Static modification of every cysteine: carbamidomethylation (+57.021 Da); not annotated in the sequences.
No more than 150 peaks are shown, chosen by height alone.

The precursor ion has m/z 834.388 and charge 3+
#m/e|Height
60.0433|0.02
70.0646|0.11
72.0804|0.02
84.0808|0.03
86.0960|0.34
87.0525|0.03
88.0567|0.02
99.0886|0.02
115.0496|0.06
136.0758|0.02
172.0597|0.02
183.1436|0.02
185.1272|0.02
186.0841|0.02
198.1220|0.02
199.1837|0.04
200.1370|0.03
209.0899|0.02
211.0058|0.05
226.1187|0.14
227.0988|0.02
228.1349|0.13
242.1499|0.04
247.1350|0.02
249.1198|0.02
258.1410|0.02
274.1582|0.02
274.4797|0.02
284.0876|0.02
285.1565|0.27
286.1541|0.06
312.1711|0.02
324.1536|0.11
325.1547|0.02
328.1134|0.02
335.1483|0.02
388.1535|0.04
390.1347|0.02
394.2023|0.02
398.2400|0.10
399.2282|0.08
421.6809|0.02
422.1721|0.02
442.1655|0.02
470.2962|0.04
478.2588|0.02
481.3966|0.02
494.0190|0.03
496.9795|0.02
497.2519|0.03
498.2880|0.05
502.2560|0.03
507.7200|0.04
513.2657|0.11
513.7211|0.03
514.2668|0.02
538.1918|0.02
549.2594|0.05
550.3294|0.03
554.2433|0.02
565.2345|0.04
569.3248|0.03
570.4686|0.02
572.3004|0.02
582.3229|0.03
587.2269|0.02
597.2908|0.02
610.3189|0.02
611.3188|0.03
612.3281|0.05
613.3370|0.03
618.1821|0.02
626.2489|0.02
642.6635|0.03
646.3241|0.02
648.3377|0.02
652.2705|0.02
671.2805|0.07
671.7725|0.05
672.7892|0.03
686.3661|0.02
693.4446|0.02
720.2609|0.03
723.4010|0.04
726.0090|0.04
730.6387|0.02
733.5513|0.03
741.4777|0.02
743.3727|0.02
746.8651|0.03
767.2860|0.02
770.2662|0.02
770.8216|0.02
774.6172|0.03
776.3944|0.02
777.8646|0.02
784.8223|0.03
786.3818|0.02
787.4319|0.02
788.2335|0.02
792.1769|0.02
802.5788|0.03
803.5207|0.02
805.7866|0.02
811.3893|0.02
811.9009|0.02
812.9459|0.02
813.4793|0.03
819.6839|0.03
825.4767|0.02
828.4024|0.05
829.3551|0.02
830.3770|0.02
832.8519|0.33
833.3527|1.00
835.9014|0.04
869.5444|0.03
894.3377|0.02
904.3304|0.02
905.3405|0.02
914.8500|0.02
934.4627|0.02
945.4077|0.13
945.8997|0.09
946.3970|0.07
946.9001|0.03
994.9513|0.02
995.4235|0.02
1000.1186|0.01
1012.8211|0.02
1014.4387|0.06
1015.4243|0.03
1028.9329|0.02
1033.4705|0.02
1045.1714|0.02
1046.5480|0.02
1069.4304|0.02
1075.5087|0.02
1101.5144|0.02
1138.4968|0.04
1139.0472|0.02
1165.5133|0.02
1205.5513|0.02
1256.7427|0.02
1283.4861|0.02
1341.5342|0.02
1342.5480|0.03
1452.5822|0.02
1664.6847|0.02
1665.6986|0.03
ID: [+43.0058]-AIGLDVPQPPEPDDPEAYDYEK
How sure: 0.40
Ions assigned: 70.0646 [imm. P] | 72.0804 [imm. V] | 84.0808 [imm. K-NH3] | 86.0960 [imm. L/I] | 115.0496 [b1] | 136.0758 [imm. Y] | 200.1370 [a2] | 228.1349 [b2] | 258.1410 [y2-H2O] | 285.1565 [b3] | 324.1536 [internal PPE] | 325.1547 [internal PPE+i] | 328.1134 [internal PDD] | 398.2400 [b4] | 507.7200 [y8²⁺] | 513.2657 [b5] | 514.2668 [b5+i] | 554.2433 [y4] | 565.2345 [y9²⁺] | 612.3281 [b6] | 613.3370 [b6+i] | 671.2805 [y11²⁺] | 945.4077 [y16²⁺] | 994.9513 [y17²⁺] | 1014.4387 [y8] | 1341.5342 [y11] | 1342.5480 [y11+i] | 1452.5822 [y12-H2O] | 1664.6847 [y14] | 1665.6986 [y14+i]

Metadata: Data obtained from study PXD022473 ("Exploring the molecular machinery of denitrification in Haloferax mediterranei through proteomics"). The material is from Haloferax mediterranei ATCC 33500. Sample details: strain: R-4 (ATCC 33500); material: membrane fraction (detergent micelles); genotype: wild type; treatment: anaerobic with 50 mM nitrate (denitrifying); time: 6 days anaerobic incubation; medium: 20% salt water with 0.5% yeast extract; extract: Triton X-100 solubilised membrane proteins; method: reversed-phase peptide LC, positive ESI QTOF, Auto MS/MS. Enzyme used for proteolysis: trypsin. Fragmentation = CID.